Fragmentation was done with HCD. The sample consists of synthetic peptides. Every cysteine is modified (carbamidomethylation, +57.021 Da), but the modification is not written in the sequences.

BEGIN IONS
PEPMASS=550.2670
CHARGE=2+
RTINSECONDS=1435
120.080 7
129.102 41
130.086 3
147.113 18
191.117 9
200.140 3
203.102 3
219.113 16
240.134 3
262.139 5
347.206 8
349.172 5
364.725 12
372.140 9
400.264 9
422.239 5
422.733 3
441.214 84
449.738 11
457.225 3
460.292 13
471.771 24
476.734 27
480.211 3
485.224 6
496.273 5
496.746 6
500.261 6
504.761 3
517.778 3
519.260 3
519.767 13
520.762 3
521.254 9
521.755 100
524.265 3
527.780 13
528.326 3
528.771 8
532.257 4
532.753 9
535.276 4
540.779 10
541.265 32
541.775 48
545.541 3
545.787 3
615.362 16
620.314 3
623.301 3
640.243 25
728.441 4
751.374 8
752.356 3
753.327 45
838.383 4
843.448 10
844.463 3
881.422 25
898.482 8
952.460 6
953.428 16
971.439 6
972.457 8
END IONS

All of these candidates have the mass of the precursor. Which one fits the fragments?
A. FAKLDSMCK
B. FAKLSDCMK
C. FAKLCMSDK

(C)
Matched fragment ions of the b and y series: 11 for A, 11 for B and 15 for C.

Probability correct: 0.99
Ions assigned: 147.113: y1, 262.139: y2, 349.172: y3, 480.211: y4, 640.243: y5, 753.327: y6, 881.422: y7, 441.214: y7^2, 952.460: y8, 476.734: y8^2, 219.113: b2, 347.206: b3, 460.292: b4, 620.314: b5, 953.428: b8, 129.102: y1-H2O, 130.086: y1-NH3, 191.117: a2, 541.265: p-H2O^2, 200.140: internal AK, 120.080: imm. F